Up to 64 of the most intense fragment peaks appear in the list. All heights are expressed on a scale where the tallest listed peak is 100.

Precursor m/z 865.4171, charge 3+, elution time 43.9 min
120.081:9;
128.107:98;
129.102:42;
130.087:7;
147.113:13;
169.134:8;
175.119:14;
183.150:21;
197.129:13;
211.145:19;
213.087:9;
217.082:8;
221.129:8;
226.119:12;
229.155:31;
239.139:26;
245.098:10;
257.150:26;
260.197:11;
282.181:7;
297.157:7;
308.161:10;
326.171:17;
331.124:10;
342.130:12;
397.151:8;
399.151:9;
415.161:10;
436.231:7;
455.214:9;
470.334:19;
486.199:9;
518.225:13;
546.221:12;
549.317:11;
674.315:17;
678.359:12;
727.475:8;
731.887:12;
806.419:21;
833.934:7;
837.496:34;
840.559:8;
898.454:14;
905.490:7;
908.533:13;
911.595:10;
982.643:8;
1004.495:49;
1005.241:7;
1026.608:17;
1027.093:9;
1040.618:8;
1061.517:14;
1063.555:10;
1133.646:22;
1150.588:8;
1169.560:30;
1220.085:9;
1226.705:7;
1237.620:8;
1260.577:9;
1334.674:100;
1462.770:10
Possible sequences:
* [+42.0106]-ITSENPDEGFKPSSGTVQELNFR | 75%
Neutral mass: 2593.229 Da
Annotation:
120.081:9 "imm. F";
128.107:98 "a1";
129.102:42 "unknown";
130.087:7 "unknown";
147.113:13 "unknown";
169.134:8 "unknown";
175.119:14 "y1";
183.150:21 "unknown";
197.129:13 "unknown";
211.145:19 "unknown";
213.087:9 "int PD";
217.082:8 "int SE";
221.129:8 "unknown";
226.119:12 "unknown";
229.155:31 "a2";
239.139:26 "b2-H2O";
245.098:10 "unknown";
257.150:26 "b2";
260.197:11 "unknown";
282.181:7 "unknown";
297.157:7 "unknown";
308.161:10 "unknown";
326.171:17 "b3-H2O";
331.124:10 "int SEN";
342.130:12 "int PDE";
397.151:8 "unknown";
399.151:9 "int PDEG";
415.161:10 "unknown";
436.231:7 "y3";
455.214:9 "b4-H2O";
470.334:19 "unknown";
486.199:9 "unknown";
518.225:13 "unknown";
546.221:12 "int PDEGF";
549.317:11 "y4";
674.315:17 "int PDEGFK";
678.359:12 "y5";
727.475:8 "unknown";
731.887:12 "y13++";
806.419:21 "y6";
833.934:7 "y15++";
837.496:34 "unknown";
840.559:8 "unknown";
898.454:14 "y16++";
905.490:7 "y7";
908.533:13 "unknown";
911.595:10 "unknown";
982.643:8 "unknown";
1004.495:49 "y18++";
1005.241:7 "unknown";
1026.608:17 "unknown";
1027.093:9 "unknown";
1040.618:8 "unknown";
1061.517:14 "y19++";
1063.555:10 "y9";
1133.646:22 "unknown";
1150.588:8 "y10";
1169.560:30 "y21++";
1220.085:9 "y22++";
1226.705:7 "unknown";
1237.620:8 "y11";
1260.577:9 "b11";
1334.674:100 "y12";
1462.770:10 "y13"

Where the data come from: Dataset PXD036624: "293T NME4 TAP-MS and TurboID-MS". The biological material was derived from Homo sapiens. The sample: strain: HEK293T; material: cells; treatment: bait: NME4. Proteolytic enzyme: trypsin. Run on Q Exactive HF, fragmented with HCD.